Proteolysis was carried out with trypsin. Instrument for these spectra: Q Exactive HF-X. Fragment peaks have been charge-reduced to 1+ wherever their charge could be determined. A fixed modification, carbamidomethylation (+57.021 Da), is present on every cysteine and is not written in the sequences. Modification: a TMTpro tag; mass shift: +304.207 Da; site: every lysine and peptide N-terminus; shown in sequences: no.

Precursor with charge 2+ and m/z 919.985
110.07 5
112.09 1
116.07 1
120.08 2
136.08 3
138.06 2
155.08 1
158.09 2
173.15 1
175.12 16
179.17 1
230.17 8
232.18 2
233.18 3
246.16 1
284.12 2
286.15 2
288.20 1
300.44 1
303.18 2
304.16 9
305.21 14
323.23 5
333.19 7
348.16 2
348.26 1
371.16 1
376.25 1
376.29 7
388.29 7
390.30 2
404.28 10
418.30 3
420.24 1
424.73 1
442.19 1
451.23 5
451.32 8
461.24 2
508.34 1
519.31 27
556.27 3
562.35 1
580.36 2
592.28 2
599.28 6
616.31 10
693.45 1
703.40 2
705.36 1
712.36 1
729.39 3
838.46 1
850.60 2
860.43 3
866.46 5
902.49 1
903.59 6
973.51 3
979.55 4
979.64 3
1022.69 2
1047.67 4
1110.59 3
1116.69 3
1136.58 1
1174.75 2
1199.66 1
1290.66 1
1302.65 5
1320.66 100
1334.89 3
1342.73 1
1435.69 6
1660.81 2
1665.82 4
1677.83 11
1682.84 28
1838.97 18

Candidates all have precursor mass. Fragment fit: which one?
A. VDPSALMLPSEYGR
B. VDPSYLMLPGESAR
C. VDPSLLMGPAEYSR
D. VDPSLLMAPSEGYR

B: VDPSYLMLPGESAR. Per candidate, the matched b and y ions number 7 for A, 16 for B, 7 for C and 7 for D.

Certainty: 0.99
Peaks accounted for: 112.09 -> imm(R-NH3) | 136.08 -> imm(Y) | 155.08 -> int PG | 158.09 -> y1-NH3 | 175.12 -> y1 | 246.16 -> y2 | 284.12 -> int PGE | 305.21 -> tag ion | 333.19 -> y3 | 348.16 -> int PSY | 371.16 -> int PGES | 376.29 -> a1 | 404.28 -> b1 | 442.19 -> int PGESA | 461.24 -> int PSYL | 519.31 -> b2 | 592.28 -> int PSYLM | 599.28 -> y6-NH3 | 616.31 -> y6 | 703.40 -> b4 | 705.36 -> int PSYLML | 712.36 -> y7-NH3 | 729.39 -> y7 | 838.46 -> a5 | 860.43 -> y8 | 866.46 -> b5 | 973.51 -> y9 | 979.55 -> b6 | 1110.59 -> b7 | 1136.58 -> y10 | 1302.65 -> y12-H2O | 1320.66 -> y12 | 1435.69 -> y13 | 1838.97 -> p